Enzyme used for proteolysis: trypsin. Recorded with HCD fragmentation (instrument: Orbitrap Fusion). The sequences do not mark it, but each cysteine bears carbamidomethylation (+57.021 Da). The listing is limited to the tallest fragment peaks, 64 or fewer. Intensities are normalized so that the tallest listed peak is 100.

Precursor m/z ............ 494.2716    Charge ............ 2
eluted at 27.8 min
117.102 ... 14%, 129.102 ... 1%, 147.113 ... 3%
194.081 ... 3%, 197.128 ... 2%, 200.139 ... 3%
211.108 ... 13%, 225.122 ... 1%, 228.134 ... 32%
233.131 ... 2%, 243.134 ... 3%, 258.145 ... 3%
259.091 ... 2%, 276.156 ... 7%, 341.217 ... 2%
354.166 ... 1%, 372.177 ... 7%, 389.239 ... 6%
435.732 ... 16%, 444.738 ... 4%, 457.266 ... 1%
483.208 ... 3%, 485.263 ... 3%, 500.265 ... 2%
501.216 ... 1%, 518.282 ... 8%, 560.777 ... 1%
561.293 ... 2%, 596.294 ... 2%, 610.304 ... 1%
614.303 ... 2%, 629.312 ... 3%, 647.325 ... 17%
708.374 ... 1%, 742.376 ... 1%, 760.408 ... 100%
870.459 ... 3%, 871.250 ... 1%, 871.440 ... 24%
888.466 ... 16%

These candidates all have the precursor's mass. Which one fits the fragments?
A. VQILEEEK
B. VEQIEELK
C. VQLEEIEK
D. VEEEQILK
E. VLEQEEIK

C, VQLEEIEK.

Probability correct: 0.99
Assigned peaks: y1-H2O 129.102, y1 147.113, a2 200.139, b2-NH3 211.108, int. LE-H2O 225.122, b2 228.134, int. LE 243.134, y2-H2O 258.145, int. EE 259.091, y2 276.156, b3 341.217, int. LEE-H2O 354.166, int. LEE 372.177, y3 389.239, y7-H2O(2+) 435.732, y7(2+) 444.738, prec-H2O(2+) 485.263, int. EEIE 501.216, y4 518.282, y5-H2O 629.312, y5 647.325, y6 760.408, y7-H2O 870.459, y7-NH3 871.440, y7 888.466